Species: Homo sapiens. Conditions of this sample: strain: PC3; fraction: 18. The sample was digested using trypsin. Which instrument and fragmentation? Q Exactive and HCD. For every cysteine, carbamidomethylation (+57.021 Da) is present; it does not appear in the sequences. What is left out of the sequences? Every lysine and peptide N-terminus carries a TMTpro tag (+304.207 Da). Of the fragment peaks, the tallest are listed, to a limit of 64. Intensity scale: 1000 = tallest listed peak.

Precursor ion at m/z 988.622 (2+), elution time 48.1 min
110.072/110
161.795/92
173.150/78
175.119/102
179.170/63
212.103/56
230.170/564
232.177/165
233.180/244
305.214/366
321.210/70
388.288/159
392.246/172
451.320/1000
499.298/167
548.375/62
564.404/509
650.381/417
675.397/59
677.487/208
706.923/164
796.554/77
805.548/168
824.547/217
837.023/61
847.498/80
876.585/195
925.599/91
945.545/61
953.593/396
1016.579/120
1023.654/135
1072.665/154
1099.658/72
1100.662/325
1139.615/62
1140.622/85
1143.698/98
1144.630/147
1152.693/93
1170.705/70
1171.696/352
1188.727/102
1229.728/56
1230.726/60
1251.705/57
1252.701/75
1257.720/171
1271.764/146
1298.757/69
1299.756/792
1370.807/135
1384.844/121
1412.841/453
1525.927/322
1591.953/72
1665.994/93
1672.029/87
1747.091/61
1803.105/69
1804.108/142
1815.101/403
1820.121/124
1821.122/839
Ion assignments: 305.214 whole tag | 392.246 b1 | 451.320 y1 | 564.404 y2 | 650.381 b6^2+ | 677.487 y3 | 706.923 b7^2+ | 796.554 a2 | 805.548 y4 | 824.547 b2 | 876.585 y5 | 925.599 a3 | 953.593 b3 | 1023.654 y6 | 1072.665 a4 | 1100.662 b4 | 1143.698 a5 | 1152.693 y7 | 1171.696 b5 | 1271.764 a6 | 1299.756 b6 | 1384.844 a7 | 1412.841 b7 | 1525.927 b8
Sequence: SKEFAQIIK
Probability correct: 0.99
PTMs: only the fixed ones; Elemental formula: C73[13C]21H157N15[15N]6O23; Calculated monoisotopic mass: 1975.2288 Da; Intensity explained: 57%; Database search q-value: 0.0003; Protein's organism: Homo sapiens; Measured neutral mass: 1975.229 Da